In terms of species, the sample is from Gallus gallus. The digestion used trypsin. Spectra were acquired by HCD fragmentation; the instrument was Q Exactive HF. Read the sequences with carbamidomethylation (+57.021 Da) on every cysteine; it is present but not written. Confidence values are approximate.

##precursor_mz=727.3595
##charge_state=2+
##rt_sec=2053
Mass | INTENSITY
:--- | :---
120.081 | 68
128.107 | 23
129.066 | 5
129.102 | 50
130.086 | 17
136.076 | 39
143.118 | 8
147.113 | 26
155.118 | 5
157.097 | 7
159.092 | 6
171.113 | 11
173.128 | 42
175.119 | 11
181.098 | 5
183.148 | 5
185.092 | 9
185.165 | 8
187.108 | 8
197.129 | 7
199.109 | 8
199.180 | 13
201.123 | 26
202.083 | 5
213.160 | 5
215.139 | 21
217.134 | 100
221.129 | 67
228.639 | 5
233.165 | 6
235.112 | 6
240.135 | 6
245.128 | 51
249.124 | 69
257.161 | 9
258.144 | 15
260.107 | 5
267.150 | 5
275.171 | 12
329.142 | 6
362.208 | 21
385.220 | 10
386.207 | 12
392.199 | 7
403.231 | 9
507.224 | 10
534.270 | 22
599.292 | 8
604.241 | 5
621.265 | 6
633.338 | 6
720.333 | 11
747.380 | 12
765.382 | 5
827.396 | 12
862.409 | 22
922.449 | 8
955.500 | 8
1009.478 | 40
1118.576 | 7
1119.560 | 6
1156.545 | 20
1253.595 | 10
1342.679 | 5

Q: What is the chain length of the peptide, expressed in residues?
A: The peptide has 12 residues.

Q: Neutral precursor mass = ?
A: 1452.704 Da, which is the difference m/z − 1.00728 multiplied by 2.

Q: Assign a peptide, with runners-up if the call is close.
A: VTPFFDNVMQQK (99%)

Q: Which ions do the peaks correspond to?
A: F immonium 120.081, y1-H2O 129.102, a2 173.128, y8 1009.478, b2 201.123, y1 147.113, y7 862.409, y4 534.270, y9 1156.545, y1-NH3 130.086, y2-NH3 258.144, y6 747.380, y2 275.171, y3-NH3 386.207, int(PFFDNV) 720.333, int(PFFD) 507.224, y3-H2O 385.220, y10 1253.595, y2-H2O 257.161, y3 403.231, int(PFF) 392.199, int(PFFDN) 621.265, y5 633.338

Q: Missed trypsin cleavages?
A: None present.

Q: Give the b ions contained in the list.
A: b2.

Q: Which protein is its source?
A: Cathepsin D (CTSD, Q05744), residues 199 to 210.